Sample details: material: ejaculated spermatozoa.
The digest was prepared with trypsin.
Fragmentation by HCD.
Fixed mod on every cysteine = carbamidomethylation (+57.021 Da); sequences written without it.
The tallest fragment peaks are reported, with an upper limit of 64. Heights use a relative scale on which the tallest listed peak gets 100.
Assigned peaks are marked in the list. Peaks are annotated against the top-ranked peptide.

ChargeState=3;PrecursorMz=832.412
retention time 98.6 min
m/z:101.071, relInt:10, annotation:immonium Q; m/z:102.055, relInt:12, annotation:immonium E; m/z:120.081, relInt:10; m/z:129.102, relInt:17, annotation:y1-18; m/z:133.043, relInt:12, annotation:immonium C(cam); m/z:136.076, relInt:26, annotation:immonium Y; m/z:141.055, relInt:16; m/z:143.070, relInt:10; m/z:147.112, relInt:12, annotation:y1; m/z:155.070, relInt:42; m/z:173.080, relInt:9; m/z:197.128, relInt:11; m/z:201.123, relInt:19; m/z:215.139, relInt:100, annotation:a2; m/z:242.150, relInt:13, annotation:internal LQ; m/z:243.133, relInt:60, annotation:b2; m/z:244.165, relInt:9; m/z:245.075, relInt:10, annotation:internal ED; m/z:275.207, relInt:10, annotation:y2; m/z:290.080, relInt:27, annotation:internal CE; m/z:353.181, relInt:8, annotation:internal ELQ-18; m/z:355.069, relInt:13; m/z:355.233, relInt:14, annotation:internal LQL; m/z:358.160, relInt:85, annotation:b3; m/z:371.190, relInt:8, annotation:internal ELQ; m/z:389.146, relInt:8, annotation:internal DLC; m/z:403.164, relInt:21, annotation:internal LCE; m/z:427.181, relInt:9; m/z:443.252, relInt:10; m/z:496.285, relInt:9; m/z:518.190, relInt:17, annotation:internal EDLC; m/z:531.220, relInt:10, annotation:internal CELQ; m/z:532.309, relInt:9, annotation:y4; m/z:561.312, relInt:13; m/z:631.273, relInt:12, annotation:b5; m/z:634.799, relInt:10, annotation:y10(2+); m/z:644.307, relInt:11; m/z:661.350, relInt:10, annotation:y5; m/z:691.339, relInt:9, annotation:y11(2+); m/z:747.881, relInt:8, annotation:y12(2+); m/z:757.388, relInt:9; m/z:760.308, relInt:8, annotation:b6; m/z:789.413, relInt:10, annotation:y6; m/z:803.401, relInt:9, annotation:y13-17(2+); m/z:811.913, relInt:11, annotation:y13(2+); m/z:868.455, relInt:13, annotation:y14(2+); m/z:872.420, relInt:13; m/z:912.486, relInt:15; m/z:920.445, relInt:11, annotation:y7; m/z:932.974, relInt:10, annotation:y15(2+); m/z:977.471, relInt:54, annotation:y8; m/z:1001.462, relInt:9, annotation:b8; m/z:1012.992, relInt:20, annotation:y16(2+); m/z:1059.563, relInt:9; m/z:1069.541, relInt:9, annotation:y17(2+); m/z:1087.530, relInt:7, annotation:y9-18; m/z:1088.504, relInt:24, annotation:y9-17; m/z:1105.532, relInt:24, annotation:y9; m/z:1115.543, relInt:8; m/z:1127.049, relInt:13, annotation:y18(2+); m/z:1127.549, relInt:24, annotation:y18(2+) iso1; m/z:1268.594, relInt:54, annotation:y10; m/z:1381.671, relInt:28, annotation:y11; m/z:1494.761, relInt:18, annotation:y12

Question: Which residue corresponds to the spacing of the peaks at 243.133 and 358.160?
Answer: The match is aspartate (D): gap 115.027, residue mass 115.027.

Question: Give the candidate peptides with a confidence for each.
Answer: LEDLCELQLLYQGMQEEQKK
Estimated probability: 99%

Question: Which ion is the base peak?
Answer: The ion at m/z 215.139 is a2, corresponding to the first 2 residues (LE), charge 1+, minus CO.

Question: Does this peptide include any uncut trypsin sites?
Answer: 1, after K19.

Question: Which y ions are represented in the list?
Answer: y1, y2, y4, y5, y6, y7, y8, y9, y10, y11, y12, y13, y14, y15, y16, y17 and y18.

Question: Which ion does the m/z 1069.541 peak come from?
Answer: m/z 1069.541: y17(2+), the last 17 residues (LCELQLLYQGMQEEQKK), charge 2+.